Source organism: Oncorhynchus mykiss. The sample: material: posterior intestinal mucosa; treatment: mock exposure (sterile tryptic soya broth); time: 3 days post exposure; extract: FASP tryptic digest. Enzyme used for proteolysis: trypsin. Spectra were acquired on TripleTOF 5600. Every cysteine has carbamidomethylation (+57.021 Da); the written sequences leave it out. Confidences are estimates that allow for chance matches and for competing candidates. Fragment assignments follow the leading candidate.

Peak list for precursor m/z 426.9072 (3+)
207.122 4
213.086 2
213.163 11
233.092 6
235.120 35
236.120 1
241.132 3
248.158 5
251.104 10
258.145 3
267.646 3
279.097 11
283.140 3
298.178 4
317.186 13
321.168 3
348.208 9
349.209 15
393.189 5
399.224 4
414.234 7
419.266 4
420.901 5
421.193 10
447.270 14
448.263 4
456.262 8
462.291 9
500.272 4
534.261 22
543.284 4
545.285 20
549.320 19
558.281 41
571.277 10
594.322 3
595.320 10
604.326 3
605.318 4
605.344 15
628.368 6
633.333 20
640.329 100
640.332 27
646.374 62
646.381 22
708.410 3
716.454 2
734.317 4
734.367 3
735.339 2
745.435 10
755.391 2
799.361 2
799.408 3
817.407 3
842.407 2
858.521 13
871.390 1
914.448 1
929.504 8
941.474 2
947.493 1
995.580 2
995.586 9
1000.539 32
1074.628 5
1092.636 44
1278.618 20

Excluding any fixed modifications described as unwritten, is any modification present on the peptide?
No modification to report.

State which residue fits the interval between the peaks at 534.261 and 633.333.
The difference is 99.072, which corresponds to valine (V), residue mass 99.068.

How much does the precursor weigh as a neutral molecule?
Computed: 1277.700 Da. Method: (m/z − 1.00728) × 3.

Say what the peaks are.
248.158 y2 +TK, 349.209 y3 +T, 462.291 y4 +I, 549.320 y5 +S, 646.374 y6 +P, 745.435 y7 +V, 858.521 y8 +L, 995.586 y9 +H, 1092.636 y10 +P, 604.326 y11++ +D, 534.261 b5, 633.333 b6 +V, 817.407 b8 +PS, 628.368 y6-H2O, 1074.628 y10-H2O, 595.320 y11-H2O++, 799.408 b8-H2O, 420.901 precursor-H2O+++, 399.224 int PSIT, 447.270 int PHLV, 500.272 int PSITT

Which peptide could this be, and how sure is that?
ADPHLVPSITTK (near certain)

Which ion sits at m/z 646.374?
You are looking at y6 at m/z 646.374, which corresponds to the last 6 residues (PSITTK), charge 1+.

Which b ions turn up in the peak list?
b5, b6 and b8.

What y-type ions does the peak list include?
y2, y3, y4, y5, y6, y7, y8, y9, y10 and y11.

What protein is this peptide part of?
Cytochrome c oxidase subunit 5B, mitochondrial (LOC110523434, A0A8C7LWA8), residues 97 to 108.